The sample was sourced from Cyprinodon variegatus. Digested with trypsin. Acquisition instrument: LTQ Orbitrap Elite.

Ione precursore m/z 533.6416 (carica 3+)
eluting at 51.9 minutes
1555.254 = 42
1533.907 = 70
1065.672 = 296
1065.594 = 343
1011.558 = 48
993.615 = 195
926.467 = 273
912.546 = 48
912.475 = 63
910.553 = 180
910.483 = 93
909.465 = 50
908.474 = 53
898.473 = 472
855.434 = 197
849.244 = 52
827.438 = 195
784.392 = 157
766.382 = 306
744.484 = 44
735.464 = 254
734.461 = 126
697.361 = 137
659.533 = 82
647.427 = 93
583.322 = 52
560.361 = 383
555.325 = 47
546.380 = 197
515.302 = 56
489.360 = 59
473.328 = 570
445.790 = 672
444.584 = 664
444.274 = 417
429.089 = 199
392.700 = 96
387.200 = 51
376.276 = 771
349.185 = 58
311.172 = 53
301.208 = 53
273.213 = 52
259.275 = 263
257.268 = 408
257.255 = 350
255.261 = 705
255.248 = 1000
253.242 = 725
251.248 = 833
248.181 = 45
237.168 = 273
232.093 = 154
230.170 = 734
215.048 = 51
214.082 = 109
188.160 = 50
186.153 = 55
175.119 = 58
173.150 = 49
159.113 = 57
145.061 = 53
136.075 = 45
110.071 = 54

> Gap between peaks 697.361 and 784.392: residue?
The residue mass of serine (S) is 87.032, which matches the gap of 87.031.

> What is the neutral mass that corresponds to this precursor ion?
1597.903 Da = 3 × (m/z − 1.00728).

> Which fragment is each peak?
376.28: y1; 473.33: y2; 237.17: y2(2+); 560.36: y3; 744.48: y5; 387.20: b3; 583.32: b5; 697.36: b6; 349.19: b6(2+); 784.39: b7; 392.70: b7(2+); 855.43: b8; 926.47: b9; 766.38: b7-H2O; 555.33: a5; 827.44: a8; 898.47: a9; 311.17: internal-PVN; 230.17: cleaved tag

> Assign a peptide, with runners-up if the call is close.
TERPVNSAAISPK[TMT6plex] (99%)